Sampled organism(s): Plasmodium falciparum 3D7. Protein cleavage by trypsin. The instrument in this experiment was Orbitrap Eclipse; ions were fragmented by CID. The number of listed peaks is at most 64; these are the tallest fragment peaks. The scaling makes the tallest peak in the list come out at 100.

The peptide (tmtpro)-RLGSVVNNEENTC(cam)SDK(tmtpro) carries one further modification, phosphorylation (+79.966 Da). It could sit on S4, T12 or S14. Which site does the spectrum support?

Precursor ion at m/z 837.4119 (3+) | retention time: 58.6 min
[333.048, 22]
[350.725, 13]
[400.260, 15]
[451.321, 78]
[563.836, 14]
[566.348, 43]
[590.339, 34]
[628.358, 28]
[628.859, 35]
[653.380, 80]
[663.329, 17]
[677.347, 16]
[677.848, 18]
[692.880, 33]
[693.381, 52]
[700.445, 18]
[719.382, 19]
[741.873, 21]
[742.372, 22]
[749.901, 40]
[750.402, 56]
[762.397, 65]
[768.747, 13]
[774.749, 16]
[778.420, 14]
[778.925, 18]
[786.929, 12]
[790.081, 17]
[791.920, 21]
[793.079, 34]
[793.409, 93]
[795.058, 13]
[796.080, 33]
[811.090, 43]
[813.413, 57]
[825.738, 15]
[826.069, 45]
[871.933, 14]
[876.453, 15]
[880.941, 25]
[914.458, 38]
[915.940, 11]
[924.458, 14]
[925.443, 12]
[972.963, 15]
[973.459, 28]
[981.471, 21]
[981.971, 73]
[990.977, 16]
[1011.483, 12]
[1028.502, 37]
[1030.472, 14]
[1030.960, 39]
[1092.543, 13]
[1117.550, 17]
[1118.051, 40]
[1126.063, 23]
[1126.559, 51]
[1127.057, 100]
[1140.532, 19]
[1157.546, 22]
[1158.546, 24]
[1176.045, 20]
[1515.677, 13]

It is S4, and not T12, that fits y(5) at 914.458, y(6) at 1028.502 and y(7) at 1157.546. When tested against y(3) at 653.380, y(4) at 813.413 and y(5) at 914.458, the placement at S4 holds and the placement at S14 does not. Position of the modification: S4. Written out: (tmtpro)-RLGS(ph)VVNNEENTC(cam)SDK(tmtpro).

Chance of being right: 99%
Peak identities: 451.32 is y(1), 566.35 is y(2), 653.38 is y(3), 813.41 is y(4), 914.46 is y(5), 1028.50 is y(6), 1157.55 is y(7), 677.35 is b(9)(2+), 741.87 is b(10)(2+), 1011.48 is y(6)-NH3, 700.45 is b(4)-H3PO4, 350.73 is b(4)-H3PO4(2+), 400.26 is b(5)-H3PO4(2+), 563.84 is b(8)-H3PO4(2+), 628.36 is b(9)-H3PO4(2+), 692.88 is b(10)-H3PO4(2+), 749.90 is b(11)-H3PO4(2+), 981.47 is b(15)-H3PO4(2+), 628.86 is b(9)-H3PO4(2+) isotope, 677.85 is b(9)(2+) isotope, 693.38 is b(10)-H3PO4(2+) isotope, 742.37 is b(10)(2+) isotope, 750.40 is b(11)-H3PO4(2+) isotope, 1158.55 is y(7) isotope